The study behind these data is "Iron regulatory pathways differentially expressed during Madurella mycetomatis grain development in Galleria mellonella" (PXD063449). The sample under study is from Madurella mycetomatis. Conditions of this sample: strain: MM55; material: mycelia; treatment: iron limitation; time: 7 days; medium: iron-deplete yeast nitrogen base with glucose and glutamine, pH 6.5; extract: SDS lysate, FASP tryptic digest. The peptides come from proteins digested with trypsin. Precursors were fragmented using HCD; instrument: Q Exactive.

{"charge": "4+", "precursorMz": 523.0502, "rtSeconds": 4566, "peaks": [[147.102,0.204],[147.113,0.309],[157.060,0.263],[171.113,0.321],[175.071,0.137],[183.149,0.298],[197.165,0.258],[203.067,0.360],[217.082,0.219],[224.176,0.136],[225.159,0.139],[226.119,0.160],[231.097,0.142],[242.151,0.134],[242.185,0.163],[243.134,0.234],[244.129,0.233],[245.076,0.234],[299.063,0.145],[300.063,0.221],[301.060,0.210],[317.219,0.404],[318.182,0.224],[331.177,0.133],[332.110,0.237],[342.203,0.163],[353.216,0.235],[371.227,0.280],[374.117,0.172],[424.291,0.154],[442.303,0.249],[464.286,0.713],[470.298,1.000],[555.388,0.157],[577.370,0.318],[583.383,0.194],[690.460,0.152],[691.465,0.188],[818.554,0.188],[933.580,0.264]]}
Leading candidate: KLEVLSDEELDKIIFGLK - 0.99
Formula: C96H161N21O30
Error: -0.1 ppm
Matched intensity: 75%
Cleavages seen: 11 of 17
Measured neutral mass: 2088.172 Da
Residues the ladder does not order: K1-L2, S6-L10, G16-L17
Assignments:
m/z 147.113: y1
m/z 171.113: int GL
m/z 175.071: int SD-28
m/z 203.067: int SD
m/z 217.082: int DE-28
m/z 224.176: b2-18
m/z 225.159: b2-17
m/z 242.185: b2
m/z 243.134: int LE
m/z 244.129: int DK
m/z 245.076: int DE
m/z 317.219: y3
m/z 318.182: int IFG
m/z 332.110: int SDE
m/z 342.203: int LEV
m/z 353.216: b3-18
m/z 371.227: b3
m/z 374.117: int DEE
m/z 442.303: a4
m/z 464.286: y4
m/z 470.298: b4
m/z 555.388: a5
m/z 577.370: y5
m/z 583.383: b5
m/z 690.460: y6
m/z 818.554: y7
m/z 933.580: y8